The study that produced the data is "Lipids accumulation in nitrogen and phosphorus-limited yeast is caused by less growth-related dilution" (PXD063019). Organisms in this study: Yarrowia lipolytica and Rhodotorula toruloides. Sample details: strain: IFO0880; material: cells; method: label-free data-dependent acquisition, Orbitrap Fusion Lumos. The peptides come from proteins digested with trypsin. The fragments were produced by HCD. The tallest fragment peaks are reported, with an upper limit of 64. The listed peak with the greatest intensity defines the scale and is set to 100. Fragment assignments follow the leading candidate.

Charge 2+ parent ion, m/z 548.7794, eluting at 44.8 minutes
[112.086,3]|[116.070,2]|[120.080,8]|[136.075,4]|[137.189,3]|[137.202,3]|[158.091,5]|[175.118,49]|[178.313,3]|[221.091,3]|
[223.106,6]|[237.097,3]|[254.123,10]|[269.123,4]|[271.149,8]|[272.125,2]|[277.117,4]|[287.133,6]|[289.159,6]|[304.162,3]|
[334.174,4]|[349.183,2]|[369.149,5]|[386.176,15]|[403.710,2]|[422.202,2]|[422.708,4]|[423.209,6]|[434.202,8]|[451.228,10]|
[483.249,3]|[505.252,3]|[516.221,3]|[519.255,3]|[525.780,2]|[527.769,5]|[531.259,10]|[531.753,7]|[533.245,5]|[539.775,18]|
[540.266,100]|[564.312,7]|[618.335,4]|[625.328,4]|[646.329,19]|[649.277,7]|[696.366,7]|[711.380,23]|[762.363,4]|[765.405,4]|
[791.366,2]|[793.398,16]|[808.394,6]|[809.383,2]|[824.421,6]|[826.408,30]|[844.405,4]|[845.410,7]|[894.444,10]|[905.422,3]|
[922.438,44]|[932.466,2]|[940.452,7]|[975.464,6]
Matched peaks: 175.118 is y1 +R, 304.162 is y2 +E, 451.228 is y3 +F, 564.312 is y4 +I, 711.380 is y5 +F, 826.408 is y6 +D, 271.149 is b2 +NR, 386.176 is b3 +D, 533.245 is b4 +F, 646.329 is b5 +I, 793.398 is b6 +F, 922.438 is b7 +E, 158.091 is y1-NH3, 287.133 is y2-NH3, 434.202 is y3-NH3, 808.394 is y6-H2O, 809.383 is y6-NH3, 254.123 is b2-NH3, 369.149 is b3-NH3, 516.221 is b4-NH3, 505.252 is a4, 618.335 is a5, 765.405 is a6, 894.444 is a7, 539.775 is p-H2O++, 540.266 is p-NH3++, 277.117 is FE internal, 112.086 is imm(R-NH3), 120.080 is imm(F)
Candidates: {"NRDFIFER": "99%"}
Molecular formula: C49H73N15O14; Explained intensity: 74%; Backbone bonds with an ion: 6 of 7; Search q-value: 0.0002; Residues the ladder does not order: N1-R2